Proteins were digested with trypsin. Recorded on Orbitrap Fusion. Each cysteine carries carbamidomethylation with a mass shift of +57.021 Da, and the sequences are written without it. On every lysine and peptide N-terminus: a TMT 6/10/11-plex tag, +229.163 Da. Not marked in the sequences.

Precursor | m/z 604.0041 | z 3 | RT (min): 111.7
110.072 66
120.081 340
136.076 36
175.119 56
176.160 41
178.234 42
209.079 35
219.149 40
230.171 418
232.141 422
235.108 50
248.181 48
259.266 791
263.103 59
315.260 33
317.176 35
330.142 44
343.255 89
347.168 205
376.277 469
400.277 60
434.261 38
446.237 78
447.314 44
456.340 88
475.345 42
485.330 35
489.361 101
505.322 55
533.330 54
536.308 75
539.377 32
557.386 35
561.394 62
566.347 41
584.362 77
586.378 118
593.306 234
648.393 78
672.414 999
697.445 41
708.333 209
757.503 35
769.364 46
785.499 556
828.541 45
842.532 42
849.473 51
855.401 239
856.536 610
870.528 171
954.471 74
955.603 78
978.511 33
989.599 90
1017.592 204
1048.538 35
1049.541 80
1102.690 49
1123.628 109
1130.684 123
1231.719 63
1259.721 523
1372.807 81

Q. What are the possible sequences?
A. LITDLAVFDFVN[Deamidated]GR
Reliability: 99%

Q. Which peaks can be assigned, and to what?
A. 120.081 (imm F), 175.119 (y1), 230.171 (cleaved tag), 232.141 (y2), 235.108 (int(FD-CO)), 263.103 (int(FD)), 315.260 (a1), 330.142 (y3-NH3), 343.255 (b1), 347.168 (y3), 446.237 (y4), 456.340 (b2), 539.377 (b3-H2O), 557.386 (b3), 593.306 (y5), 672.414 (b4), 708.333 (y6), 757.503 (a5), 785.499 (b5), 828.541 (a6), 855.401 (y7), 856.536 (b6), 954.471 (y8), 955.603 (b7)

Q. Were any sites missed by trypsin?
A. Zero missed sites.

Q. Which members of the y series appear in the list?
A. y1, y2, y3, y4, y5, y6, y7 and y8.

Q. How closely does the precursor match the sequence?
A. Calculated m/z: 604.0031; error: +1.6 ppm.

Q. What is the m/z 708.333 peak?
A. m/z 708.333 is y6: the last 6 residues (DFVNGR), charge 1+.